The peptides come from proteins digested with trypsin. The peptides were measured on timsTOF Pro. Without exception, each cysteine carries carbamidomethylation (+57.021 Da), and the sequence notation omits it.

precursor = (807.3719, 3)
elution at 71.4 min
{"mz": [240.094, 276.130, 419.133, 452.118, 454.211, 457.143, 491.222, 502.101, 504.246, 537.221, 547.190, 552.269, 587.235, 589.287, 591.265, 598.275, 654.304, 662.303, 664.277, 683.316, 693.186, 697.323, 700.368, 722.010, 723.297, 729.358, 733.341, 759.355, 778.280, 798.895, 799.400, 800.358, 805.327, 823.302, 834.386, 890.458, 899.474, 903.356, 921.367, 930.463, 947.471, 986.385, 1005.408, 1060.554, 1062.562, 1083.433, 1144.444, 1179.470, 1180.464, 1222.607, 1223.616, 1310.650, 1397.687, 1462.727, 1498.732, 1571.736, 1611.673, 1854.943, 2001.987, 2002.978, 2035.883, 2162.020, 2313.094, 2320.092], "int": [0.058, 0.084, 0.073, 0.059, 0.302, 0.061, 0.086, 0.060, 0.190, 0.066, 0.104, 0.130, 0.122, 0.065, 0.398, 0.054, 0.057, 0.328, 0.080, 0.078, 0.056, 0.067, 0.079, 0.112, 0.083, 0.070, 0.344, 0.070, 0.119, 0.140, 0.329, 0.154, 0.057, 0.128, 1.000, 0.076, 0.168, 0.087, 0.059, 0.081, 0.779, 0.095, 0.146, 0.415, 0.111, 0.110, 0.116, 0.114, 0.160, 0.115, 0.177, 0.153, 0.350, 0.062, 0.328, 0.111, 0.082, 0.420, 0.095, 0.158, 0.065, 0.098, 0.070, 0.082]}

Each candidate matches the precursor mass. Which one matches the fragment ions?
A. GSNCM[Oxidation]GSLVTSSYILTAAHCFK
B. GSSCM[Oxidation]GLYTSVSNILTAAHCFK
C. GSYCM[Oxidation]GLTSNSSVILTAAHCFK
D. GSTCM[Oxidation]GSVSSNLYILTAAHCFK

Result: A, GSNCM[Oxidation]GSLVTSSYILTAAHCFK. Matched b and y ions by option: 18 for A, 7 for B, 7 for C and 8 for D.

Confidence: 0.99
Peak annotations: 419.133 b4, 454.211 y3, 591.265 y4, 662.303 y5, 693.186 b7-NH3, 733.341 y6, 759.355 y20 3+, 799.400 y14 2+, 823.302 b8, 834.386 y7, 890.458 y16-H2O 2+, 899.474 y16 2+, 947.471 y8, 1005.408 b10-H2O, 1060.554 y9, 1179.470 b12-H2O, 1180.464 b12-NH3, 1223.616 y10, 1310.650 y11, 1397.687 y12, 1498.732 y13, 1854.943 y17, 2001.987 y18, 2002.978 y18 13C, 2162.020 y19